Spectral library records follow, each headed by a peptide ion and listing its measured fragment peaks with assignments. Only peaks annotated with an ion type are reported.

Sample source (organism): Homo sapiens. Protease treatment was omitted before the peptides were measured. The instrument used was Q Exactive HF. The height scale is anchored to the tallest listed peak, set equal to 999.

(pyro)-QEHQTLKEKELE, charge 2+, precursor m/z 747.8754
110.07 519 H immonium
148.06 159 y1
261.15 208 y2
378.14 416 b3
506.20 267 b4
553.28 212 b9^2
607.26 192 b5
608.81 355 b10-18^2
609.30 197 b10-17^2
617.80 629 b10^2
665.35 241 b11-18^2
674.35 999 b11^2
683.35 174 y11-18^2
702.33 193 b6-18
738.86 373 parent-18^2
739.37 374 parent-17^2
989.54 179 y8
Match probability: 99%